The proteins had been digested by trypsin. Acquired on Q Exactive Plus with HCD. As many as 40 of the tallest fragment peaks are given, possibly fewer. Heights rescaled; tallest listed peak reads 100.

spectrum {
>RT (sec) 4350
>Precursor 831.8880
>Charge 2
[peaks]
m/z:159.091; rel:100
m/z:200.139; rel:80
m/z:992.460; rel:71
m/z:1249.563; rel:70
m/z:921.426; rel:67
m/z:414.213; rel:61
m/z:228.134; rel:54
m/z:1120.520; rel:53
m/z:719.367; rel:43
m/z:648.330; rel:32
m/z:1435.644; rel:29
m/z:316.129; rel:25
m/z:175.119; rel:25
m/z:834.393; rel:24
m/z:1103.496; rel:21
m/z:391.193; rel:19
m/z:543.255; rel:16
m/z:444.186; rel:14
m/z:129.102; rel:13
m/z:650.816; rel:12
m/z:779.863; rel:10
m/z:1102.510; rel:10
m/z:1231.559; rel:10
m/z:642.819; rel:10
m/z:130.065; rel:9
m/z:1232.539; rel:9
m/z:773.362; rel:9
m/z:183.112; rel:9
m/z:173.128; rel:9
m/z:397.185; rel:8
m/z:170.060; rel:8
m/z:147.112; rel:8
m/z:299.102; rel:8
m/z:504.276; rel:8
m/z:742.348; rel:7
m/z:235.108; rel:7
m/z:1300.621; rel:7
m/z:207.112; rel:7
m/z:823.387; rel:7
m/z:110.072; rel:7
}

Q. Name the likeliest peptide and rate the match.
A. NLWEQASDAGSISER (0.99)

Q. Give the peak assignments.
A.
- imm. W, 159.091
- y(1), 175.119
- a(2), 200.139
- b(2), 228.134
- int(WE), 316.129
- y(3), 391.193
- b(3)-NH3, 397.185
- b(3), 414.213
- int(WEQ), 444.186
- y(4), 504.276
- b(4), 543.255
- y(6), 648.330
- y(7), 719.367
- b(6), 742.348
- y(8), 834.393
- y(9), 921.426
- y(10), 992.460
- y(11)-H2O, 1102.510
- y(11)-NH3, 1103.496
- y(11), 1120.520
- y(12)-H2O, 1231.559
- y(12)-NH3, 1232.539
- y(12), 1249.563
- y(13), 1435.644

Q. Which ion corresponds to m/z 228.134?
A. m/z 228.134 is assigned as b(2), that is, the first 2 residues (NL), charge 1+.